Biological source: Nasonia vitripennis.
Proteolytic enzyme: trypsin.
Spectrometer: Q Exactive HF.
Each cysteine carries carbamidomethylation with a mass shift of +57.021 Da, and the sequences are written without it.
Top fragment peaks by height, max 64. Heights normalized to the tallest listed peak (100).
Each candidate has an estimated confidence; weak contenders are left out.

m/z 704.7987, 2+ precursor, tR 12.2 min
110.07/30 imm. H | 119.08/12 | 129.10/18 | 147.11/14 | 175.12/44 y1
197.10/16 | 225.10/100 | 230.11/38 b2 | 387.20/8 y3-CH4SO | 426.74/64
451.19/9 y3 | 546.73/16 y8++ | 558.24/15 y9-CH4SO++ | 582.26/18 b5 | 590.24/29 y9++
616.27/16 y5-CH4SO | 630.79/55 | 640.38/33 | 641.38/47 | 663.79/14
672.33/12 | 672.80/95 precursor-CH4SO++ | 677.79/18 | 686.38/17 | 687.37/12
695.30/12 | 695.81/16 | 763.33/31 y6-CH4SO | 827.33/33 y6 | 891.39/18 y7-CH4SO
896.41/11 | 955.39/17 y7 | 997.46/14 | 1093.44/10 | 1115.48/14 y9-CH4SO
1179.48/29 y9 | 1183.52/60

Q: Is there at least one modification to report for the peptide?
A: Yes (oxidation on M10).

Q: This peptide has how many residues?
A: 11 amino acid residues.

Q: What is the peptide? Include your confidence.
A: TQSHQFNDEM[+15.9949]R - very strong